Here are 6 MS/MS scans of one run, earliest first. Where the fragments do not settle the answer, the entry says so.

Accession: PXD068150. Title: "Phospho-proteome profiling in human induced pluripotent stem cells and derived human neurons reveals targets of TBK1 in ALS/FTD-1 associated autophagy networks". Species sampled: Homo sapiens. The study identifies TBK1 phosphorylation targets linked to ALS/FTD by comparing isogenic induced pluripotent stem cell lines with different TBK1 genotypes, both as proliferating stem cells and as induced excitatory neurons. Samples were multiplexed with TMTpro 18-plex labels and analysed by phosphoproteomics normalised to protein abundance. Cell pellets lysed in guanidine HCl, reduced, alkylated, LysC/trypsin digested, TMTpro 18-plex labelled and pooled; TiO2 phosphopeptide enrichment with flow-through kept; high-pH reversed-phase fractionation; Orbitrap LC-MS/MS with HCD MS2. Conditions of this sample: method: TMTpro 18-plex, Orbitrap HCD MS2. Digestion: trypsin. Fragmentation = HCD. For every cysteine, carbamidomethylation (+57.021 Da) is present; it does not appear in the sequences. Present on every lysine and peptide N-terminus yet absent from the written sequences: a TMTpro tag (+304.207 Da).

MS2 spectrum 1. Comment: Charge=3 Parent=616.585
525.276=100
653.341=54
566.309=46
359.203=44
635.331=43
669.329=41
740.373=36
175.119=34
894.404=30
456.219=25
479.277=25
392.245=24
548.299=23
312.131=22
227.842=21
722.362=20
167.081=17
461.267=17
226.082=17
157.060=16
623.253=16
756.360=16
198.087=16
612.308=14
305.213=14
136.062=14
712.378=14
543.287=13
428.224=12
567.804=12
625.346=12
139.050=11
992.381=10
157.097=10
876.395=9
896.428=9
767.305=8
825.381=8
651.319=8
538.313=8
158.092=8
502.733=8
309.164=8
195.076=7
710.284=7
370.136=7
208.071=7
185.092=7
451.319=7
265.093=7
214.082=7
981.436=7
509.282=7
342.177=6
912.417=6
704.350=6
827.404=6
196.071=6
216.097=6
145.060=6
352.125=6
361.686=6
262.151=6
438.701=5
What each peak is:
145.060	int(SG)
157.097	int(SP-CO)
158.092	y1-NH3
167.081	int(SP-H2O)
175.119	y1
185.092	int(SP)
262.151	y2
305.213	intact tag
312.131	y5^2
342.177	y3-NH3
359.203	y3
392.245	b1
428.224	y4-H3PO4
461.267	b2-H2O
479.277	b2
525.276	y5-H3PO4
538.313	a3
548.299	b3-H2O
566.309	b3
612.308	y6-H3PO4
623.253	y5
625.346	a4
635.331	b4-H2O
653.341	b4
669.329	y7-H3PO4
710.284	y6
712.378	a5
722.362	b5-H2O
740.373	b5
756.360	y8-H3PO4
767.305	y7
827.404	b6
896.428	b7-H3PO4
Call: SSSSSSS[+79.9663]SGSPS[+79.9663]PSR (confidence 90%)
Modifications: phosphorylation on S7 and phosphorylation on S12

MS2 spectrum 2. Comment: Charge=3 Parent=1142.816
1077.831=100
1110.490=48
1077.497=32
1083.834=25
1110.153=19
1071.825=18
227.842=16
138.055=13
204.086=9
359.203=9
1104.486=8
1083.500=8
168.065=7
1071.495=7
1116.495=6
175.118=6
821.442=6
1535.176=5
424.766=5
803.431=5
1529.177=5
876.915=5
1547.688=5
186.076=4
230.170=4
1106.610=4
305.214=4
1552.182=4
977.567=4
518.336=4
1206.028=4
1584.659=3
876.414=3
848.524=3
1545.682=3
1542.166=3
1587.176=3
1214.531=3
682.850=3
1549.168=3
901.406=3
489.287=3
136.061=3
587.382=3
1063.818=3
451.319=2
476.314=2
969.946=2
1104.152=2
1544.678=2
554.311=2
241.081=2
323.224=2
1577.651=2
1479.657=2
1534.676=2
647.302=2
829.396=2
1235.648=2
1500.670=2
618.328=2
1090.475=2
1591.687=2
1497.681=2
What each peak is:
175.118	y1
305.214	intact tag
359.203	y3
424.766	y5^2
489.287	y6^2
518.336	b2
618.328	y8^2
682.850	y9^2
803.431	b5-H3PO4
848.524	y5
876.414	y12^2
876.915	y12^2+i
901.406	b5
977.567	y6
1106.610	y7
1110.153	precursor-H3PO4^3
1110.490	precursor-H3PO4^3+i
1214.531	y18-H3PO4^2
1235.648	y8
1577.651	b11-H3PO4
Call: GRS[+79.9663]TDEYS[+79.9663]EADEEEEEEEGKPSR (confidence 45%); GRS[+79.9663]TDEY[+79.9663]SEADEEEEEEEGKPSR (confidence 15%); GRST[+79.9663]DEYS[+79.9663]EADEEEEEEEGKPSR (confidence 15%); GRSTDEY[+79.9663]S[+79.9663]EADEEEEEEEGKPSR (confidence 10%)

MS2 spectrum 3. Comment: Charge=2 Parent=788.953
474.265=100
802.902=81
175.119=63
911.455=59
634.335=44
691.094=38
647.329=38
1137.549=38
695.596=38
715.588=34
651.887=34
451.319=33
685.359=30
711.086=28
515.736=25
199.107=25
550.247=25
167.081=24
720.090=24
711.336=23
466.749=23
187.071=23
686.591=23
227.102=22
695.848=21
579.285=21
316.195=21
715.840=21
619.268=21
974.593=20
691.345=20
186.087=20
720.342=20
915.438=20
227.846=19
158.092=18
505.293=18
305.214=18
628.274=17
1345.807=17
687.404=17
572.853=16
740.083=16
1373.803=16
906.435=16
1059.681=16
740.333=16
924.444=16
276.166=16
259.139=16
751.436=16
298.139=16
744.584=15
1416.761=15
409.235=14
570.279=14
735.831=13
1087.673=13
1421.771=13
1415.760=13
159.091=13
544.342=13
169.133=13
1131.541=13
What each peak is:
186.087	y2-H2O
187.071	y2-NH3
305.214	intact tag
544.342	b7^2
572.853	b8^2
651.887	b10^2
687.404	b11^2
751.436	b12^2
974.593	b6
1059.681	a7
1087.673	b7
1345.807	a11
1373.803	b11
Call: RLSELALGTGAQG (confidence 90%)
Modifications: only the fixed ones

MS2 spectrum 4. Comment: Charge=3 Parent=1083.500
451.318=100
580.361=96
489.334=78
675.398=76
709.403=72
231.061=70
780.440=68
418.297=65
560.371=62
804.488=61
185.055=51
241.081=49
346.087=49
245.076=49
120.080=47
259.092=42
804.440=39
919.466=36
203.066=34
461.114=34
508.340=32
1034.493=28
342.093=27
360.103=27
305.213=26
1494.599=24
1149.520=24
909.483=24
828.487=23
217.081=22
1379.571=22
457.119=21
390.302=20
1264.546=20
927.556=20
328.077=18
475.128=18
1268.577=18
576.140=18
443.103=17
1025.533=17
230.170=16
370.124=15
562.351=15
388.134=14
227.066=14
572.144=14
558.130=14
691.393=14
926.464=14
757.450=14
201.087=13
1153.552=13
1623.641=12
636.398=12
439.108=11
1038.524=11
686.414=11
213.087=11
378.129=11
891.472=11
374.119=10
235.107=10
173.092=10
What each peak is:
305.213	intact tag
451.318	y1
489.334	b2
508.340	y2
636.398	y3
686.414	b4-H3PO4
757.450	b5-H3PO4
804.488	y5
828.487	b6-H3PO4
926.464	b6
927.556	b7-H3PO4
1025.533	b7
Call: ALS[+79.9663]QAAVEEEEEEEEEEEPAQGK (confidence 90%)
Modifications: phosphorylation on S3

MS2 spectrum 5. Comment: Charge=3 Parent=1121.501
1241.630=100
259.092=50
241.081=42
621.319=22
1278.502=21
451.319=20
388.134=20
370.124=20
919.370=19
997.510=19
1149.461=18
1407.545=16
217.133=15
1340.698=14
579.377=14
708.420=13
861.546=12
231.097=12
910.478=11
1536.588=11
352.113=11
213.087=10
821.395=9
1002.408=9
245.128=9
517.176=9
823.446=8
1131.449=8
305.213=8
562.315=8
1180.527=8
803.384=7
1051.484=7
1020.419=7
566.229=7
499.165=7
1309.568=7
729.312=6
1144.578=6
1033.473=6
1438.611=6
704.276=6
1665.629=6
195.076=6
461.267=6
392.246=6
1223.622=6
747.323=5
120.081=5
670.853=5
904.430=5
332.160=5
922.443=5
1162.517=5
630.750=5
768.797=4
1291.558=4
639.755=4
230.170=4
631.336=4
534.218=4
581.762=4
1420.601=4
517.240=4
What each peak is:
120.081	immonium F
213.087	int(TE-H2O)
217.133	int(PF-CO)
231.097	int(TE)
241.081	int(EE-H2O)
245.128	int(PF)
259.092	int(EE)
305.213	intact tag
332.160	int(PFS)
370.124	int(EEE-H2O)
388.134	int(EEE)
392.246	b1
451.319	y1
461.267	b2-H3PO4
517.176	int(EEEE)
534.218	int(PFSSD)
562.315	b3-H3PO4
579.377	y2
621.319	y8^2
670.853	y9^2
708.420	y3
729.312	b4-H2O
747.323	b4
821.395	b6-H3PO4
823.446	y4
910.478	y5
919.370	b6
922.443	b7-H3PO4
997.510	y6
1002.408	b7-H2O
1020.419	b7
1051.484	b8-H3PO4
1131.449	b8-H2O
1144.578	y7
1149.461	b8
1180.527	b9-H3PO4
1223.622	y8-H2O
1241.630	y8
1278.502	b9
1309.568	b10-H3PO4
1340.698	y9
1407.545	b10
1438.611	b11-H3PO4
1536.588	b11
1665.629	b12
Call: SS[+79.9663]TSGDTEEEEEEEVVPFSSDEQK (confidence 80%); SST[+79.9663]SGDTEEEEEEEVVPFSSDEQK (confidence 10%); SSTS[+79.9663]GDTEEEEEEEVVPFSSDEQK (confidence 5%)

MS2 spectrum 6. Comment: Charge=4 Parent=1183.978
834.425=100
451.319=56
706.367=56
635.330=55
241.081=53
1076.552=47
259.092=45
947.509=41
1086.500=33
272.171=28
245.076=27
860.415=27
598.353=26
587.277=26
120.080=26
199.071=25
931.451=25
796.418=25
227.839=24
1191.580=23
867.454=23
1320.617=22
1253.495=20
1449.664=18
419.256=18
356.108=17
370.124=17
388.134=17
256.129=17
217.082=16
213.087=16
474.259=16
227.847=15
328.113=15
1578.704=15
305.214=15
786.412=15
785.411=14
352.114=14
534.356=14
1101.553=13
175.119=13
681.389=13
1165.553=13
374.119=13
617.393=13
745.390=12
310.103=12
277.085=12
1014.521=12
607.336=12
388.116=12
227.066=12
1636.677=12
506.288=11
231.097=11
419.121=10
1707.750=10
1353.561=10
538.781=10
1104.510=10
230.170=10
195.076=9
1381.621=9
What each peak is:
120.080	immonium F
199.071	int(SE-H2O)
217.082	int(SE)
227.066	int(ED-H2O)
231.097	int(EE-CO)
241.081	int(EE-H2O)
245.076	int(ED)
259.092	int(EE)
305.214	intact tag
356.108	int(EDE-H2O)
370.124	int(EEE-H2O)
374.119	int(EDE)
388.134	int(EEE)
419.121	int(EEC)
419.256	b1
451.319	y1
506.288	b2
534.356	y2-CH4SO
598.353	y2
607.336	a3
635.330	b3
681.389	y3-CH4SO
706.367	b4
745.390	y3
796.418	y4-CH4SO
834.425	b5
860.415	y4
867.454	y5-CH4SO
931.451	y5
947.509	b6
1014.521	y6-CH4SO
1076.552	b7
1101.553	y7-CH4SO
1165.553	y7
1191.580	b8
1320.617	b9
1381.621	y9
1449.664	b10
1578.704	b11
1707.750	b12
Call: NSEAQLEDEEEEEEDGLS[+79.9663]EECEEEESESFADM[+15.9949]M[+15.9949]K (confidence 90%); NSEAQLEDEEEEEEDGLSEECEEEES[+79.9663]ESFADM[+15.9949]M[+15.9949]K (confidence 5%)
Modifications: phosphorylation on S18, oxidation on M32 and oxidation on M33